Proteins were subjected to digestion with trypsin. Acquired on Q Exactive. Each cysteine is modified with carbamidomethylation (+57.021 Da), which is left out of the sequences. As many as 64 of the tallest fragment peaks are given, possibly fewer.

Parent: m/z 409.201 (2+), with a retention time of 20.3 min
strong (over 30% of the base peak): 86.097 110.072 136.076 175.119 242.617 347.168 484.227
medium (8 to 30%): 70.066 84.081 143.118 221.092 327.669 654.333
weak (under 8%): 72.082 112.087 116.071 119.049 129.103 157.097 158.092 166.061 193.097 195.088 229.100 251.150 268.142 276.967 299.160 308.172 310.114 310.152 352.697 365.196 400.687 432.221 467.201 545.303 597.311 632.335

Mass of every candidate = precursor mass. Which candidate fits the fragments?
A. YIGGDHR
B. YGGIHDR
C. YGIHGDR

Pick C, YGIHGDR.

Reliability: near certain
Peak assignments: y1 = 175.119, y3 = 347.168, y4 = 484.227, y4++ = 242.617, y5 = 597.311, y5++ = 299.160, y6 = 654.333, y6++ = 327.669, b2 = 221.092, y1-NH3 = 158.092, y4-NH3 = 467.201, a2 = 193.097, parent-NH3++ = 400.687, int. HG = 195.088, int. IH = 251.150, int. GIH = 308.172, int. HGD = 310.114, int. GIHG = 365.196, immonium L/I = 86.097, immonium H = 110.072, immonium R-NH3 = 112.087, immonium Y = 136.076